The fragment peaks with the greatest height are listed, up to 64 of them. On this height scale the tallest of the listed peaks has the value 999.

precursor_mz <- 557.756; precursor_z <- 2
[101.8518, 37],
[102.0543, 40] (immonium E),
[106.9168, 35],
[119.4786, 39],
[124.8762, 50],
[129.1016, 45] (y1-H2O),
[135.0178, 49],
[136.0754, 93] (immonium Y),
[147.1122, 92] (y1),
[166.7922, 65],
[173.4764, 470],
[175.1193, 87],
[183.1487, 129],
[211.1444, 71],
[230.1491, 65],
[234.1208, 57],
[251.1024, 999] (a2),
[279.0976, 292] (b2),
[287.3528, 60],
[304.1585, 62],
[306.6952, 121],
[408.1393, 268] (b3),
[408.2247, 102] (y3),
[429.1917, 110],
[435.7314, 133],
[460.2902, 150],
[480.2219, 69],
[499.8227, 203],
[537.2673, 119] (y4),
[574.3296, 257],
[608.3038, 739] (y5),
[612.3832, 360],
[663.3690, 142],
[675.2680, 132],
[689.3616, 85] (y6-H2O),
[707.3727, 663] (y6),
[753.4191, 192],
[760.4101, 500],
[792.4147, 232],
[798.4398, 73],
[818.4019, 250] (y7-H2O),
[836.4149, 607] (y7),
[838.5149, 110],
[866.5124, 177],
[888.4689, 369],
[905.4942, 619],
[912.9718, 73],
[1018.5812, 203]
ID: DYEVAENFK [firm, 99%]
Theoretical neutral mass: 1113.4979 Da; Share of listed intensity explained: 44%; Cleavages seen: 6 of 8; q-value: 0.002; Protein match: Nucleosome assembly protein Nap1 (nap1, B6K249); Residues: 304-312; Organism: Schizosaccharomyces japonicus; Precursor neutral mass: 1113.497 Da; Residues the ladder does not order: D1-Y2, N7-F8

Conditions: The sample material stems from Schizosaccharomyces japonicus. The peptides result from digestion with trypsin. The instrument was Orbitrap Fusion, and the fragmentation method was HCD.